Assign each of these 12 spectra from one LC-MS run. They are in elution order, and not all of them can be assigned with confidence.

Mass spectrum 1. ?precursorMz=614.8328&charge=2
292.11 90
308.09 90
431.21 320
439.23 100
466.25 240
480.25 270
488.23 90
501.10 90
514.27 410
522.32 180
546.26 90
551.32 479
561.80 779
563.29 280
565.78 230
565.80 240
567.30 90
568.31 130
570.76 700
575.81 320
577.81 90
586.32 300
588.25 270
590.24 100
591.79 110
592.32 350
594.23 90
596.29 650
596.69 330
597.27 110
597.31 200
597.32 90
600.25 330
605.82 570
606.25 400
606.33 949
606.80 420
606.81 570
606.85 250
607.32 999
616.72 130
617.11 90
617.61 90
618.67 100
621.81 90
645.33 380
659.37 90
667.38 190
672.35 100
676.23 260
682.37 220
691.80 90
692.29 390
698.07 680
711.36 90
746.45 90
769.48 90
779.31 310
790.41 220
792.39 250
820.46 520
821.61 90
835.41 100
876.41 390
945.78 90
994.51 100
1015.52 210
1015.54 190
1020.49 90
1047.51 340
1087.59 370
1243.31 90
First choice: (cam)-RPQQVPGYAR
Certainty: 35%
Close rivals: another sequence or form, probability 65%
Precursor neutral mass: 1227.651 Da
Peaks accounted for: 466.25 = y4, 563.29 = y5, 790.41 = y7, 1015.54 = y9, 439.23 = b3, 567.30 = b4, 820.46 = b7, 546.26 = y5-NH3, 645.33 = y6-NH3, 605.82 = precursor-H2O 2+

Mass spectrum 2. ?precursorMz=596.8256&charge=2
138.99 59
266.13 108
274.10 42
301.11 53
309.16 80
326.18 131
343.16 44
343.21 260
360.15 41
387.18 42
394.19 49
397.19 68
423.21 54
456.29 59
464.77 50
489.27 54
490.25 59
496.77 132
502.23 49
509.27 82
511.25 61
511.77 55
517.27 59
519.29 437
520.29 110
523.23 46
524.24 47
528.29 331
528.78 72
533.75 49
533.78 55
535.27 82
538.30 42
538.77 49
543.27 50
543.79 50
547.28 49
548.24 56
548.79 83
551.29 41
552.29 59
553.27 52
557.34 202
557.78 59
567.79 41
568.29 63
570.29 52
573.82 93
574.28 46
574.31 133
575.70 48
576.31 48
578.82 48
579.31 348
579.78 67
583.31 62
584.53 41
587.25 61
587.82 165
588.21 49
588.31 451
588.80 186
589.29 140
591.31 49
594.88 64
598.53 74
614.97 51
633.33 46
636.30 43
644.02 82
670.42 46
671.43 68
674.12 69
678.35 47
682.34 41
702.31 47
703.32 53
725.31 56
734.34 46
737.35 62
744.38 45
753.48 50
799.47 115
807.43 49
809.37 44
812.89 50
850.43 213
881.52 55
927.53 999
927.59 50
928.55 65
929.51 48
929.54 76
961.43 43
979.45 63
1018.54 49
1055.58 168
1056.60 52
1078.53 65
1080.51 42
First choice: HQQT(fo)ITIPAR
Certainty: 90%
Modified residues: formylation on T4; Calculated monoisotopic mass: 1191.6360 Da; Backbone bonds with an ion: 8 of 9; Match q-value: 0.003; Organism: Bos taurus; Precursor neutral mass: 1191.637 Da
Peaks accounted for: 343.21 = y3, 456.29 = y4, 557.34 = y5, 670.42 = y6, 799.47 = y7, 927.53 = y8, 1055.58 = y9, 528.29 = y9 2+, 266.13 = b2, 394.19 = b3, 523.23 = b4, 636.30 = b5, 737.35 = b6, 850.43 = b7, 1018.54 = b9, 326.18 = y3-NH3, 519.29 = y9-H2O 2+, 587.82 = precursor-H2O 2+, 588.31 = precursor-NH3 2+

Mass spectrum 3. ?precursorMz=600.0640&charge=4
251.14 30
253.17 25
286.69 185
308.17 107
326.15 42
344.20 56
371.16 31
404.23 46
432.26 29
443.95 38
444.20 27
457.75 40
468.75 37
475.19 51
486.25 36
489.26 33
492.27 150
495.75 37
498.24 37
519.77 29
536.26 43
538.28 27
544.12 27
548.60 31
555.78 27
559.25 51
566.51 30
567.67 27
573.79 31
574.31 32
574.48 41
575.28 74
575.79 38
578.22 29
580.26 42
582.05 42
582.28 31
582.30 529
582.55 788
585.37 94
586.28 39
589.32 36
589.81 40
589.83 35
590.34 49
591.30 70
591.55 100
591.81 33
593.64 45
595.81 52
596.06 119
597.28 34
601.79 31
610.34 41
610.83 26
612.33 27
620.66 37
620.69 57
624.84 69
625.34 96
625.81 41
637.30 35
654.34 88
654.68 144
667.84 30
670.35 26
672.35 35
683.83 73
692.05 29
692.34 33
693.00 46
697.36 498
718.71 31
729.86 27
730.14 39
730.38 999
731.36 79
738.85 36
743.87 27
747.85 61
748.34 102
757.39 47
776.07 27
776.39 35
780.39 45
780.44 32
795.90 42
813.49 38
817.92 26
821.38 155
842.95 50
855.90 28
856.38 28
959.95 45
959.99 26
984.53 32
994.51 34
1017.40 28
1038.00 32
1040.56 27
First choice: AHVETLRQ(deam)QLAPYSDDLRQR
Certainty: 75%
Close rivals: AHVETLRQQ(deam)LAPYSDDLRQR, probability 20%
The peaks do not settle the modification site.
Organism: Bos taurus; Precursor neutral mass: 2396.227 Da
Peaks accounted for under the best match: 286.69 = y4 2+, 344.20 = y5 2+, 575.28 = y9 2+, 795.90 = y13 2+, 620.66 = y15 3+, 654.34 = y16 3+, 697.36 = y17 3+, 730.38 = y18 3+, 776.07 = y19 3+, 582.30 = y19 4+, 308.17 = b3, 404.23 = b7 2+, 468.75 = b8 2+, 589.32 = b10 2+, 624.84 = b11 2+, 601.79 = y10-H2O 2+, 595.81 = precursor-NH3 4+, 582.55 = y19 4+ isotope, 596.06 = precursor-NH3 4+ isotope, 625.34 = b11 2+ isotope

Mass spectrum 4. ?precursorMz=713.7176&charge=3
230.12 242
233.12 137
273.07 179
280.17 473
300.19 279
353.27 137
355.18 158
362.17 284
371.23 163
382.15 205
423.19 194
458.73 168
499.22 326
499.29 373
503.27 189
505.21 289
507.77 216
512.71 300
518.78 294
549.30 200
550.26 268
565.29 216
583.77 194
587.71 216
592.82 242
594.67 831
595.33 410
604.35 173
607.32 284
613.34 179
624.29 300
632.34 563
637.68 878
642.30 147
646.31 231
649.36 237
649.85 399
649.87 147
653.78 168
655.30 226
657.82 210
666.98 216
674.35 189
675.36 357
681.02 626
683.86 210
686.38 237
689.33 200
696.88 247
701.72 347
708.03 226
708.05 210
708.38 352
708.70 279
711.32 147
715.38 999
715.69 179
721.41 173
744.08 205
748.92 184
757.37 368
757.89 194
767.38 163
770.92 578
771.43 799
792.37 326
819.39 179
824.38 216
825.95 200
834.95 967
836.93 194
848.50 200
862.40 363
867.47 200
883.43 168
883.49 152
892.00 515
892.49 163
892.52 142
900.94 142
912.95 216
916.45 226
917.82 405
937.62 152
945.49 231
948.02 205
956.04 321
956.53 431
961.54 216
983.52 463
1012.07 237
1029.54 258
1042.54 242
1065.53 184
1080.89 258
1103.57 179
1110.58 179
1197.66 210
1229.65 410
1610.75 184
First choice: VQ(deam)ELQDKLSPLAQELRDR
Certainty: 70%
Close rivals: another sequence or form, probability 30%
Precursor neutral mass: 2138.131 Da
Peaks accounted for: 280.17 = y4 2+, 549.30 = y9 2+, 592.82 = y10 2+, 649.36 = y11 2+, 770.92 = y13 2+, 834.95 = y14 2+, 594.67 = y15 3+, 956.04 = y16 2+, 637.68 = y16 3+, 1042.54 = b9, 983.52 = y8-NH3, 825.95 = y14-H2O 2+, 708.05 = precursor-NH3 3+, 708.38 = precursor-NH3 3+ isotope, 771.43 = y13 2+ isotope

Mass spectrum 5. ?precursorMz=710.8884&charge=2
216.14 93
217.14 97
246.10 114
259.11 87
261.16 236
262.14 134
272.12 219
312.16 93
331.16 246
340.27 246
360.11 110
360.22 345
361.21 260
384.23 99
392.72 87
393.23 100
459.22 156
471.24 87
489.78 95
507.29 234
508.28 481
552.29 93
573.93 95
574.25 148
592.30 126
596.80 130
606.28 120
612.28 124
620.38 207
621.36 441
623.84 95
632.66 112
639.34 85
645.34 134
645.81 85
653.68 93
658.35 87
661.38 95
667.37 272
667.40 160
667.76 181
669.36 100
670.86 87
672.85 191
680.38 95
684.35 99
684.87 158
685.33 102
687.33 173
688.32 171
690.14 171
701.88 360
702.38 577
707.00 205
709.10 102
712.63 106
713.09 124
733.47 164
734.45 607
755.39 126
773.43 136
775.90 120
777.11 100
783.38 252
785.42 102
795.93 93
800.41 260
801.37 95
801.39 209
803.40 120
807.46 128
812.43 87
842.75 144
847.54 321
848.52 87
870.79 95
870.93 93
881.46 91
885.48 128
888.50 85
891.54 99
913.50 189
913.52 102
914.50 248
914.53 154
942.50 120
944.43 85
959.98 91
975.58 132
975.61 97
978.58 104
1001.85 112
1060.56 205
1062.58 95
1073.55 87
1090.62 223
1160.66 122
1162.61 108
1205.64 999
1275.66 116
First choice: SKDNELLLFVN(deam)K
Certainty: 98%
Modified residues: deamidation on N11; Calculated monoisotopic mass: 1419.7609 Da; Backbone bonds with an ion: 9 of 11; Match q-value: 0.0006; Organism: Bos taurus; Precursor neutral mass: 1419.762 Da
Peaks accounted for: 262.14 = y2, 361.21 = y3, 508.28 = y4, 621.36 = y5, 734.45 = y6, 847.54 = y7, 1090.62 = y9, 1205.64 = y10, 667.37 = y11 2+, 331.16 = b3, 574.25 = b5, 687.33 = b6, 800.41 = b7, 913.50 = b8, 1060.56 = b9, 783.38 = b7-NH3, 701.88 = precursor-H2O 2+, 702.38 = precursor-NH3 2+

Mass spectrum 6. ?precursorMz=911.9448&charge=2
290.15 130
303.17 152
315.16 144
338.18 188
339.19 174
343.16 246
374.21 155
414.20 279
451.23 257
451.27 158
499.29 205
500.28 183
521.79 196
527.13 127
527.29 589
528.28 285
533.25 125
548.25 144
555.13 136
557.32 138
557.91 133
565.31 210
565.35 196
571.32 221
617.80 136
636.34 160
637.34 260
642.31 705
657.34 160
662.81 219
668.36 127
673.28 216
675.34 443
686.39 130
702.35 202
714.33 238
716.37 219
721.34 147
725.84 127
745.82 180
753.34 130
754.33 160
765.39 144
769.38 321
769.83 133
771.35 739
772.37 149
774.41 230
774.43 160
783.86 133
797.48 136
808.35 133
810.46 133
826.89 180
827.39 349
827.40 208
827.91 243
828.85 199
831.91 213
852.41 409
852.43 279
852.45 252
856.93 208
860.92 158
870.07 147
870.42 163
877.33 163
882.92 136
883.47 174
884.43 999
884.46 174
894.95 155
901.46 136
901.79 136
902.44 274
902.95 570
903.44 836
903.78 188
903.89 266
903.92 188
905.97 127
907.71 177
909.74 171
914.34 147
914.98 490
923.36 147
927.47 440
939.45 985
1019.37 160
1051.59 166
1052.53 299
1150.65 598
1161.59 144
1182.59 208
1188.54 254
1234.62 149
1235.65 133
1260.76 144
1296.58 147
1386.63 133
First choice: AVDQLN(deam)ELSSEANLYR
Certainty: 95%
Modified residues: deamidation on N6; Calculated monoisotopic mass: 1821.8745 Da; Backbone bonds with an ion: 13 of 15; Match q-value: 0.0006; Precursor neutral mass: 1821.875 Da
Peaks accounted for: 338.18 = y2, 451.27 = y3, 565.31 = y4, 636.34 = y5, 765.39 = y6, 852.41 = y7, 939.45 = y8, 1052.53 = y9, 769.38 = y13 2+, 826.89 = y14 2+, 414.20 = b4, 527.29 = b5, 642.31 = b6, 771.35 = b7, 884.43 = b8, 753.34 = b7-H2O, 754.33 = b7-NH3, 499.29 = a5, 902.95 = precursor-H2O 2+, 903.44 = precursor-NH3 2+, 343.16 = VDQ internal, 827.39 = y14 2+ isotope

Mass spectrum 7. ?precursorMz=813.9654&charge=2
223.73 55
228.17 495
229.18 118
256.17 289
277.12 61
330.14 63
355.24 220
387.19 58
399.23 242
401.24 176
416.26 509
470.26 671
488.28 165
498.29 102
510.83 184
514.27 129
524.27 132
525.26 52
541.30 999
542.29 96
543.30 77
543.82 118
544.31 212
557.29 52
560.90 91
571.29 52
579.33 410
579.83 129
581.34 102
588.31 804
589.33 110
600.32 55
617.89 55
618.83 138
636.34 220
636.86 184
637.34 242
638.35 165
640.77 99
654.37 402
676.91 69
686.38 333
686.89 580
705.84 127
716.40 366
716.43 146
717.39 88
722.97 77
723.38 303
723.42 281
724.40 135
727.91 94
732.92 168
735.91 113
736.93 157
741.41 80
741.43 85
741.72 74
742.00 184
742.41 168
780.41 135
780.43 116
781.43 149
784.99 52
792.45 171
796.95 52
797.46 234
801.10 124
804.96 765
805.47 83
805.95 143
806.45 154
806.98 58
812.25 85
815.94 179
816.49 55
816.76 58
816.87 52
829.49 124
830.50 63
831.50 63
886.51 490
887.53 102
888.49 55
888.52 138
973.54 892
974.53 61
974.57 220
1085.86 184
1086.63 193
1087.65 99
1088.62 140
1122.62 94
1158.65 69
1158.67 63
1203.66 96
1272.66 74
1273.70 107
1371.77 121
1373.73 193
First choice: (cam)-VVVDALSGLKGDLAGR
Certainty: 90%
Modified residues: carbamidomethylation on the N-terminus; Calculated monoisotopic mass: 1625.9101 Da; Backbone bonds with an ion: 11 of 15; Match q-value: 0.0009; Precursor neutral mass: 1625.916 Da
Peaks accounted for: 416.26 = y4, 588.31 = y6, 716.40 = y7, 829.49 = y8, 886.51 = y9, 973.54 = y10, 1086.63 = y11, 543.82 = y11 2+, 579.33 = y12 2+, 636.86 = y13 2+, 1371.77 = y14, 686.38 = y14 2+, 735.91 = y15 2+, 256.17 = b2, 355.24 = b3, 470.26 = b4, 541.30 = b5, 654.37 = b6, 741.41 = b7, 399.23 = y4-NH3, 514.27 = y5-NH3, 571.29 = y6-NH3, 780.43 = b8-H2O, 228.17 = a2, 804.96 = precursor-H2O 2+, 387.19 = DALS internal

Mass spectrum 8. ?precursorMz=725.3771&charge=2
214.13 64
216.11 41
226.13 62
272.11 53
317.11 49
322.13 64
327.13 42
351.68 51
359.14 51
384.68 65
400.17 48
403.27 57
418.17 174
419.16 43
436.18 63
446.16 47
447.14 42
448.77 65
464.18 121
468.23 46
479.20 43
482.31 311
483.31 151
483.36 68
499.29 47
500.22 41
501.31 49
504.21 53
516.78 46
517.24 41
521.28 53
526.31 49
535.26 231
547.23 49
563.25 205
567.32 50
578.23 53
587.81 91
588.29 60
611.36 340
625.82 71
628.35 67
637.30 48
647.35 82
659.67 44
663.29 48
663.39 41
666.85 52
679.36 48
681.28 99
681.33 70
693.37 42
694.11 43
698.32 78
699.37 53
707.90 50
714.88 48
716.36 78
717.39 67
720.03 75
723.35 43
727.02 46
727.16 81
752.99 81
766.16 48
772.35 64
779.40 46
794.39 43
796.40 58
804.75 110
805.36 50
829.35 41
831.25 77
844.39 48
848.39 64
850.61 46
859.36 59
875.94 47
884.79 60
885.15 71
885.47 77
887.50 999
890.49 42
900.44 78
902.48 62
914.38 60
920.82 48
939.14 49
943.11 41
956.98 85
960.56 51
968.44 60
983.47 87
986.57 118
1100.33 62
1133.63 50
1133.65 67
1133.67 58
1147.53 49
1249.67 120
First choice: S(fo)NSFVYLEPLPR
Certainty: 15%
Close rivals: SNS(fo)FVYLEPLPR, probability 15%; another sequence or form, probability 70%
The peaks do not settle the modification site.
Precursor neutral mass: 1448.740 Da
Peaks accounted for under the best match: 482.31 = y4, 611.36 = y5, 887.50 = y7, 986.57 = y8, 1133.63 = y9, 567.32 = y9 2+, 317.11 = b3, 464.18 = b4, 563.25 = b5, 968.44 = b8, 446.16 = b4-H2O, 447.14 = b4-NH3, 535.26 = a5, 716.36 = precursor-H2O 2+

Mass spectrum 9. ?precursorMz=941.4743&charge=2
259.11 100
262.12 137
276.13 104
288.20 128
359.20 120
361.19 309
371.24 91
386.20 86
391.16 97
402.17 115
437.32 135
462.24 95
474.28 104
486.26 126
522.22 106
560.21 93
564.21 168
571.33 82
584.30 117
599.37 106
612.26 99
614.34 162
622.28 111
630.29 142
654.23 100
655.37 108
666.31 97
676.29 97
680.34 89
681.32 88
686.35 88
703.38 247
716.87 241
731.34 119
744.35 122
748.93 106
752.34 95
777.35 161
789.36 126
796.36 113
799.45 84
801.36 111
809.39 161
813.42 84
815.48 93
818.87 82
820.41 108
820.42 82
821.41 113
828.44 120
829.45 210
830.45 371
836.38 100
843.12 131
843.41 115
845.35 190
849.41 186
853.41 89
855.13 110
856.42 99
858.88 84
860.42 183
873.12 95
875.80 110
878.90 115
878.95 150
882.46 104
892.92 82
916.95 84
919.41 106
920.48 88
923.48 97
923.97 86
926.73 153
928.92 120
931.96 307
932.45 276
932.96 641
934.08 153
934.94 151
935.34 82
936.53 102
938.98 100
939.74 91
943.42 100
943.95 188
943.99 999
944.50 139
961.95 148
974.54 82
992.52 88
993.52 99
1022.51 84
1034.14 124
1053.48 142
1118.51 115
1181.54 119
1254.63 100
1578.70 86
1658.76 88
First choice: FQDGDLTLYQS(fo)NAILR
Certainty: 65%
Close rivals: another sequence or form, probability 35%
Precursor neutral mass: 1880.934 Da
Peaks accounted for: 288.20 = y2, 829.45 = y7, 992.52 = y8, 276.13 = b2, 391.16 = b3, 676.29 = b6, 777.35 = b7, 1053.48 = b9, 1181.54 = b10, 259.11 = b2-NH3, 932.96 = precursor-NH3 2+, 993.52 = y8 isotope

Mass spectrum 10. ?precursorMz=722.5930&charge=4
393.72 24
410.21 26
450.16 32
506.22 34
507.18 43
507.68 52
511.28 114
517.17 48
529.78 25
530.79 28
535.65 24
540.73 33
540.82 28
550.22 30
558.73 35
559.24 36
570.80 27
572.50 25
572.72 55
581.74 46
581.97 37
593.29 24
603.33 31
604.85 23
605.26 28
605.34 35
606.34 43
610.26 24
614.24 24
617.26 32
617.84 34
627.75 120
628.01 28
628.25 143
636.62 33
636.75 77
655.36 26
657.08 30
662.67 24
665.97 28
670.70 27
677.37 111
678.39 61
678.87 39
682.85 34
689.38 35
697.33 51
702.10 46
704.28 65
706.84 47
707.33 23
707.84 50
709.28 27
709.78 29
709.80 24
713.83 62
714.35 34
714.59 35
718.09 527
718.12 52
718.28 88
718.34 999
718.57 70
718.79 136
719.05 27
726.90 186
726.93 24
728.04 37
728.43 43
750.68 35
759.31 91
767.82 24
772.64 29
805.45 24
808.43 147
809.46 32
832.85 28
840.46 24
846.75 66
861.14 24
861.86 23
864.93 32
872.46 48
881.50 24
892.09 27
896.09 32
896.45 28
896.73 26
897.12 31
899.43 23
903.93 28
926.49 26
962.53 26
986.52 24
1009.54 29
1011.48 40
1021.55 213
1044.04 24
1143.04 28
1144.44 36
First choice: WM(diox)GADHADDLQYVFGKPFATPLGYR
Certainty: 20%
Close rivals: W(diox)MGADHADDLQYVFGKPFATPLGYR, probability 20%; another sequence or form, probability 60%
The peaks do not settle the modification site.
Precursor neutral mass: 2886.343 Da
Peaks accounted for under the best match: 605.34 = y5, 1021.55 = y9, 511.28 = y9 2+, 677.37 = y12 2+, 726.90 = y13 2+, 808.43 = y14 2+, 872.46 = y15 2+, 581.97 = y15 3+, 986.52 = y17 2+, 1044.04 = y18 2+, 846.75 = y23 3+, 1144.44 = b10, 572.72 = b10 2+, 636.75 = b11 2+, 718.28 = b12 2+, 767.82 = b13 2+, 507.18 = b9-H2O 2+, 627.75 = b11-H2O 2+, 628.25 = b11-NH3 2+, 709.28 = b12-H2O 2+, 709.78 = b12-NH3 2+, 759.31 = b13-NH3 2+, 832.85 = b14-NH3 2+, 718.09 = precursor-H2O 4+, 718.34 = precursor-NH3 4+, 410.21 = YVF internal, 507.68 = b9-H2O 2+ isotope, 718.79 = b12 2+ isotope

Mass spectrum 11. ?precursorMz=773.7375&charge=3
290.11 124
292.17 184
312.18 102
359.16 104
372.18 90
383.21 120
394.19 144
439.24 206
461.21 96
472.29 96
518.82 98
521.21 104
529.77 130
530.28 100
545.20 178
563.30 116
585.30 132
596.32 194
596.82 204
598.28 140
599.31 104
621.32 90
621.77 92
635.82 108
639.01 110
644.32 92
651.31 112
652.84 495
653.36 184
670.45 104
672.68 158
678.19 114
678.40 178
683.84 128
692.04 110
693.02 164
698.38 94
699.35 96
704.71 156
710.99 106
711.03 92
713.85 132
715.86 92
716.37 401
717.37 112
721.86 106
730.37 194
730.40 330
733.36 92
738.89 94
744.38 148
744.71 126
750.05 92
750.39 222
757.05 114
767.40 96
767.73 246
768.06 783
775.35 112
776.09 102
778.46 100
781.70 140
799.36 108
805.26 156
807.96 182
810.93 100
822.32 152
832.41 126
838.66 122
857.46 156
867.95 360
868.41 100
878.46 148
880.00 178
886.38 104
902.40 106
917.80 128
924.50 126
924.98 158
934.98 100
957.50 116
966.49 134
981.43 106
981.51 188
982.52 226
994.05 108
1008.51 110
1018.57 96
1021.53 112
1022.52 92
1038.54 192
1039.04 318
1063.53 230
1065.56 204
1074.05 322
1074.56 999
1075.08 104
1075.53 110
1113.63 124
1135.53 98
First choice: ATANNLDW(ox)LLKGEFFSLAHR
Certainty: 75%
Close rivals: another sequence or form, probability 25%
Precursor neutral mass: 2318.191 Da
Peaks accounted for: 312.18 = y2, 383.21 = y3, 292.17 = y5 2+, 730.40 = y6, 439.24 = y7 2+, 1063.53 = y9, 596.32 = y10 2+, 867.95 = y14 2+, 924.50 = y15 2+, 981.51 = y16 2+, 1038.54 = y17 2+, 1074.05 = y18 2+, 716.37 = y18 3+, 750.05 = y19 3+, 585.30 = b6, 902.40 = b8, 721.86 = b13 2+, 1065.56 = y18-NH3 2+, 767.73 = precursor-H2O 3+, 768.06 = precursor-NH3 3+, 750.39 = y19 3+ isotope, 1039.04 = y17 2+ isotope

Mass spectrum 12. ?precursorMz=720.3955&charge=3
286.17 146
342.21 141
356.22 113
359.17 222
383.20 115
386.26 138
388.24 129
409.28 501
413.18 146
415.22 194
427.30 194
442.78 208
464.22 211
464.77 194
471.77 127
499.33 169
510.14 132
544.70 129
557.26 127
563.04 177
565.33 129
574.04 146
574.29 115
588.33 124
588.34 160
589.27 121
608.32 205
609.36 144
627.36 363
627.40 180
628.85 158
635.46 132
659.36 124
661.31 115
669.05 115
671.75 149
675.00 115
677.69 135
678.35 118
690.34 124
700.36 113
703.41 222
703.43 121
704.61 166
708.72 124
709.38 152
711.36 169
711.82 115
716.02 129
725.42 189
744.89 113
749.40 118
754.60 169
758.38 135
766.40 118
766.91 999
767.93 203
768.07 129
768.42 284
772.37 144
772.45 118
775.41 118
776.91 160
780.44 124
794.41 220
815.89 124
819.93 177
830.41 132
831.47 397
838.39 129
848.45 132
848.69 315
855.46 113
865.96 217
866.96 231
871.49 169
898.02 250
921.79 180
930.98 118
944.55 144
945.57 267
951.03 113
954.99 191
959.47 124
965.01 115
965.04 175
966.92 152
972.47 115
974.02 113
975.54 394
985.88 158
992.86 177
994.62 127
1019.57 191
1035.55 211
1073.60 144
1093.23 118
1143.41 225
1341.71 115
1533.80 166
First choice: IVTIAEPFNTELQLW(ox)QIK
Certainty: 35%
Close rivals: another sequence or form, probability 65%
Precursor neutral mass: 2158.165 Da
Peaks accounted for: 703.41 = y5, 831.47 = y6, 944.55 = y7, 1073.60 = y8, 766.91 = y12 2+, 866.96 = y14 2+, 974.02 = y16 2+, 627.36 = b6, 871.49 = b8, 709.38 = y11-H2O 2+, 758.38 = y12-NH3 2+, 965.01 = y16-H2O 2+, 409.28 = b4-H2O, 609.36 = b6-H2O, 286.17 = TIA internal, 359.17 = PFN internal, 415.22 = TIAE internal

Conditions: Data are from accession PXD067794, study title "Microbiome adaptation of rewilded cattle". organism=Bos taurus. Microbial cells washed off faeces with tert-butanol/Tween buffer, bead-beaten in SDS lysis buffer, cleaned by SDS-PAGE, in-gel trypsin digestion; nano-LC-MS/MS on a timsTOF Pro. Conditions of this sample: material: feces; setting: rewilded free-ranging herd, forest and coastal foraging; extract: microbial cell protein, in-gel tryptic digest. Proteins were digested with trypsin. Acquired on timsTOF Pro.